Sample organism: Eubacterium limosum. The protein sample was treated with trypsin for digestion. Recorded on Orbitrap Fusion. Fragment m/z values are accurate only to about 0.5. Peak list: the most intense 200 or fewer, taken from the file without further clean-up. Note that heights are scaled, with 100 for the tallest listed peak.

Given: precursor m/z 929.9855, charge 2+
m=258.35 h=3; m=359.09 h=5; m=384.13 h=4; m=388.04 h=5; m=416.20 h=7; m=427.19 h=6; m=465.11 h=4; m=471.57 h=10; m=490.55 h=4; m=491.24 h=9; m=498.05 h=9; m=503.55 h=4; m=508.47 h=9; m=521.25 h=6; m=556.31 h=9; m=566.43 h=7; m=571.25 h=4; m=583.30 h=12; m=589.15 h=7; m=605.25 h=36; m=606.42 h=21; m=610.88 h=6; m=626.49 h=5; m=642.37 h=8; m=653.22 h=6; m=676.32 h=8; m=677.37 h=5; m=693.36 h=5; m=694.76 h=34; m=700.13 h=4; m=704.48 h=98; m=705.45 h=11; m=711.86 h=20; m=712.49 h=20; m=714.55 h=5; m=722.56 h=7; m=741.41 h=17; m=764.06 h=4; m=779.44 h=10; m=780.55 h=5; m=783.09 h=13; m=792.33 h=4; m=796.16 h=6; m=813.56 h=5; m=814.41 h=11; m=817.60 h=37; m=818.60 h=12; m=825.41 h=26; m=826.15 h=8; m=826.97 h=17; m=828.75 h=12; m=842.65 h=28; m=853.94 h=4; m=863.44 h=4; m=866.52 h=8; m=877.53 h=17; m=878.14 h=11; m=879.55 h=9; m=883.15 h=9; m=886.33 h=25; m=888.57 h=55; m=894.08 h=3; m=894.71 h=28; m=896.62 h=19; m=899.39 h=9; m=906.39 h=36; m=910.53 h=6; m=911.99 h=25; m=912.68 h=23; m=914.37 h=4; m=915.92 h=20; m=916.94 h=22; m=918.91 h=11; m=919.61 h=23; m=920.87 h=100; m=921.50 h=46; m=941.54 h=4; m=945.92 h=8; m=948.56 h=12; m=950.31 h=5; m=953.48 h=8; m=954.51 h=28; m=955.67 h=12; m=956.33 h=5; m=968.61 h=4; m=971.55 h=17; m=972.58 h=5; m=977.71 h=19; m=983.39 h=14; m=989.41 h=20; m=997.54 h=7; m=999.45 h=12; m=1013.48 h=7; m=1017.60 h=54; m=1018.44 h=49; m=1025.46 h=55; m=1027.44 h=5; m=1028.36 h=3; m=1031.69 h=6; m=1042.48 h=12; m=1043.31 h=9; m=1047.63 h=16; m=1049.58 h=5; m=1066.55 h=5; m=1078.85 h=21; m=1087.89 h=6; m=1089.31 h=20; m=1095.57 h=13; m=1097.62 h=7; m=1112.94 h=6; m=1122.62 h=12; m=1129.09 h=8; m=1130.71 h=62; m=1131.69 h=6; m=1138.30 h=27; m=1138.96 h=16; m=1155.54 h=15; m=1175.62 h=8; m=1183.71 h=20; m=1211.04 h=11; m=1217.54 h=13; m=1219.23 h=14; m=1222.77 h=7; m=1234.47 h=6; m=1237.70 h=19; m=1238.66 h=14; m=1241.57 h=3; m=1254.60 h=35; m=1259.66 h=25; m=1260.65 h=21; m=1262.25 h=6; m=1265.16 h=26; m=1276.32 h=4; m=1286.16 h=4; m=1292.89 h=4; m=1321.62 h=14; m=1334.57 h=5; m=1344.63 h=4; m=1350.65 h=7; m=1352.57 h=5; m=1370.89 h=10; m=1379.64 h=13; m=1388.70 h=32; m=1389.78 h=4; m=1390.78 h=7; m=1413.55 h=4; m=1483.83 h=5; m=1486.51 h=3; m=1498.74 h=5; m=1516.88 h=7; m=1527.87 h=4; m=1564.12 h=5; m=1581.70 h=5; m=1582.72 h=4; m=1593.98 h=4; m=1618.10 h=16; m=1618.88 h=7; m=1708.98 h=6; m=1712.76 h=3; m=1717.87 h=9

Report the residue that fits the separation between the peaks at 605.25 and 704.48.
It works out to 99.23, which fits valine (V) (residue mass 99.07).

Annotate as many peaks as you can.
583.30 is b5-NH3 | 605.25 is y5 | 694.76 is y12 2+ | 704.48 is y6 | 705.45 is y6 13C | 712.49 is b6-NH3 | 814.41 is a7 | 817.60 is y7 | 818.60 is y7 13C | 825.41 is b7-NH3 | 842.65 is b7 | 888.57 is y8 | 920.87 is precursor-H2O 2+ | 953.48 is b8-H2O | 954.51 is b8-NH3 | 955.67 is b8-NH3 13C | 971.55 is b8 | 972.58 is b8 13C | 1017.60 is y9 | 1025.46 is b9-NH3 | 1042.48 is b9 | 1043.31 is b9 13C | 1130.71 is y10 | 1131.69 is y10 13C | 1155.54 is b10 | 1237.70 is b11-NH3 | 1238.66 is b11-NH3 13C | 1254.60 is b11 | 1259.66 is y11 | 1260.65 is y11 13C | 1388.70 is y12 | 1389.78 is y12 13C | 1516.88 is y13 | 1618.10 is y14

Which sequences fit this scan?
QLTQEEIEAIVDETIK (0.99)

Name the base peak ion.
The identity of the m/z 920.87 peak is precursor-H2O 2+: the whole peptide after loss of water.

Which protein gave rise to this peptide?
Aspartyl-tRNA amidotransferase (B2M23_12265, A0A0U3EDA4), residues 93 to 108.

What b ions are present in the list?
b7, b8, b9, b10 and b11.